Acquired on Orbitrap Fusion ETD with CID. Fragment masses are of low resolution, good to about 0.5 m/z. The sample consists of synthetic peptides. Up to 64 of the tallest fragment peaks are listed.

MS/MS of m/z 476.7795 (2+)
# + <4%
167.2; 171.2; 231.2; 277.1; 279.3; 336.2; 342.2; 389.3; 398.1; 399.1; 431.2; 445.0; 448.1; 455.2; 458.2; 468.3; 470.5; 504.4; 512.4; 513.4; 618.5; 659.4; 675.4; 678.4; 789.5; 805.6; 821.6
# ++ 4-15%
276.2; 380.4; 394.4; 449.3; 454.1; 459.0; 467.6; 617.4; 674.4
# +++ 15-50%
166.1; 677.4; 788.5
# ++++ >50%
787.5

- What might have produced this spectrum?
  FKIDLGIF (prob. 0.99)

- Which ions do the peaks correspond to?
  y1 166.1; b2 276.2; y2 279.3; y3 336.2; b7++ or y7-H2O++ 394.4; y4 449.3; prec-H2O++ 467.6; b4 504.4; b5 617.4; b5 iso1 618.5; b6 674.4; b6 iso1 675.4; y6 677.4; y6 iso1 678.4; b7 787.5; b7 iso1 788.5

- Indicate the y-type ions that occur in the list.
  y1, y2, y3, y4 and y6.

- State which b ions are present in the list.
  b2, b4, b5, b6 and b7.

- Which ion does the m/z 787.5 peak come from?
  Identity of m/z 787.5: b7 - the first 7 residues (FKIDLGI), charge 1+.